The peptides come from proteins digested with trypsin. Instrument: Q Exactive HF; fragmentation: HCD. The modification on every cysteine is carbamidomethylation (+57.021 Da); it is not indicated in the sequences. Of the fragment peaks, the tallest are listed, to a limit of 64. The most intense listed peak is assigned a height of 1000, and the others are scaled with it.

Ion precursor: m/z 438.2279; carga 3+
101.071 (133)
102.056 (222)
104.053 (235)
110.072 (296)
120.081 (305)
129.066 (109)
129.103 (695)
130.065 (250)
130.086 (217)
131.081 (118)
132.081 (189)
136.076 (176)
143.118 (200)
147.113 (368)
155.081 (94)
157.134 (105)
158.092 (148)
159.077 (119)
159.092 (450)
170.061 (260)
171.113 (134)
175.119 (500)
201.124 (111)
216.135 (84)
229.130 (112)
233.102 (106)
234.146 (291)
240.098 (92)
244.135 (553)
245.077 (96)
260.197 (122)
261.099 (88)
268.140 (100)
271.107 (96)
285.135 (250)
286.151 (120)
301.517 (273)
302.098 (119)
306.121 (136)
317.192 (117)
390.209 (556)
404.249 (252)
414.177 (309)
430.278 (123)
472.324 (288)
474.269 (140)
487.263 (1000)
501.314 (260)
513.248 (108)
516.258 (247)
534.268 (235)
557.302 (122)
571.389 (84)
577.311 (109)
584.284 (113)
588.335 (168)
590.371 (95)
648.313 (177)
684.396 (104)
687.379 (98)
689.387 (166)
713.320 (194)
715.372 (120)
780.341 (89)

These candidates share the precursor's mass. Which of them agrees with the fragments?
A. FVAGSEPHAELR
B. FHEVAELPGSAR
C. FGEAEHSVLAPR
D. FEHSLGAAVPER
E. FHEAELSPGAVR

FHEVAELPGSAR, labeled B. Count of matched b and y ions: 2 for A, 10 for B, 1 for C, 2 for D and 3 for E.

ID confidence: 0.99
Peak assignments:
175.119 y1
390.209 y4
487.263 y5
244.135 y5^2+
285.135 b2
414.177 b3
513.248 b4
584.284 b5
713.320 b6
534.268 b10^2+
158.092 y1-NH3
229.130 y2-NH3
102.056 imm. E
110.072 imm. H
120.081 imm. F